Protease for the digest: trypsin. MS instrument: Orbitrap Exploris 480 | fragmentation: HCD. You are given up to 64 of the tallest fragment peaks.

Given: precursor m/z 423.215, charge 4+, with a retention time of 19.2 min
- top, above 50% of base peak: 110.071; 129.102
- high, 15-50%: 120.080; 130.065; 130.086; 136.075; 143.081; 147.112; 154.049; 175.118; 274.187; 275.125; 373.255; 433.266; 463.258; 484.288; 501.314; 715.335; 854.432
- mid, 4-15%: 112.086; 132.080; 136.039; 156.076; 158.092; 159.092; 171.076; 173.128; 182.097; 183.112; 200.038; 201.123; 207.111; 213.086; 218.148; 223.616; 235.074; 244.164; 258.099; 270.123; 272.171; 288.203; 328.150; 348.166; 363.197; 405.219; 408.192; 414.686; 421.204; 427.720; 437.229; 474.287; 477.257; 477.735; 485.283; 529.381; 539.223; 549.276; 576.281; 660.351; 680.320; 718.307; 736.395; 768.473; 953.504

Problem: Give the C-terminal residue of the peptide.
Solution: Lysine, K.

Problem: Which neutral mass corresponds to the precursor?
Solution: Mass (neutral) 1688.831 Da, computed as (m/z − 1.00728) × 4.

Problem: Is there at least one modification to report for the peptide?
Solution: No, there is none to report.

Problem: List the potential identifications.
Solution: HHAQETLHYQNLAK
Conf.: firm
Other possibilities: none

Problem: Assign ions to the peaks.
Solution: 110.071 -> immonium H | 129.102 -> y(1)-H2O+ | 130.086 -> y(1)-NH3+ | 136.075 -> immonium Y | 147.112 -> y(1)+ | 201.123 -> y(2)-NH3+ | 218.148 -> y(2)+ | 275.125 -> b(2)+ | 328.150 -> b(3)-H2O+ | 363.197 -> y(9)+++ | 437.229 -> y(7)++ | 477.735 -> b(8)++ | 680.320 -> b(11)++ | 736.395 -> y(6)+

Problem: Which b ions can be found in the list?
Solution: b2, b8 and b11.

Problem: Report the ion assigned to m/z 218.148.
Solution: Ion: y(2)+. m/z: 218.148. Corresponds to the last 2 residues (AK), charge 1+.